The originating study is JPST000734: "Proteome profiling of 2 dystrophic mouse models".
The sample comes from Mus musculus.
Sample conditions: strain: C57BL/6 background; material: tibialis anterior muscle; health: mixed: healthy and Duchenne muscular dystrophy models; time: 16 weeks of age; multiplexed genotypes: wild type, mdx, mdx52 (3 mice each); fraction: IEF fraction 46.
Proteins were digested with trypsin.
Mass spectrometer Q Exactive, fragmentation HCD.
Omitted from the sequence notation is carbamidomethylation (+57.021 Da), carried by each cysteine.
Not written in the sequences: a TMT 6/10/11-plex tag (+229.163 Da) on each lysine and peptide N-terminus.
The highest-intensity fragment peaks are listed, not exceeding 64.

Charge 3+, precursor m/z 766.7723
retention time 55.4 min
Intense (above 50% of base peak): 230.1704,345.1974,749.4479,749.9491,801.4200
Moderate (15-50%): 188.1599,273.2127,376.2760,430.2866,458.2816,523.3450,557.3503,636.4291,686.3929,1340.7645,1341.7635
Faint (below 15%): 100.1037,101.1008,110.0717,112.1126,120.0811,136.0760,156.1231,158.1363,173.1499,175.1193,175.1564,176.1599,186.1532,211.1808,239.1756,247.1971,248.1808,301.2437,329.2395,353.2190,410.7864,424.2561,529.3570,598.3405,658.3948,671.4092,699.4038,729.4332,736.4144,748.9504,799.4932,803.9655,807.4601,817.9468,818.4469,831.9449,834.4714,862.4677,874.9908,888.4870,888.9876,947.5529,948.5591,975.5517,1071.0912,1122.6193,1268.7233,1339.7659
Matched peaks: [(230.1704, "tag ion"), (345.1974, "b(1)"), (749.9491, "y(8)^2+i"), (801.4200, "b(5)"), (749.4479, "y(8)^2"), (458.2816, "b(2)"), (376.2760, "y(1)"), (523.3450, "y(2)"), (557.3503, "b(3)"), (430.2866, "a(2)"), (686.3929, "b(4)"), (636.4291, "y(3)"), (862.4677, "int. PD(-18.01)KFY"), (799.4932, "y(4)"), (975.5517, "int. PD(-18.01)KFYI"), (699.4038, "int. PD(-18.01)KF"), (831.9449, "b(10)^2"), (120.0811, "imm(F)"), (888.9876, "b(11)^2+i"), (529.3570, "a(3)"), (888.4870, "b(11)^2"), (136.0760, "imm(Y)"), (658.3948, "a(4)")]
Possible identities:
  DIVEDPD(-18.01)KFYIFK | 0.85
  other | 0.15
Elemental formula: C102[13C]12H171N18[15N]3O28
Calculated monoisotopic mass: 2297.2916 Da
Error: +1.5 ppm
Cleavages seen: 9 of 12
From protein: Sarcalumenin (Srl, Q7TQ48)
Position in protein: 369-381
Observed mass: 2297.295 Da
Order not fixed by the main ion series: P6-F9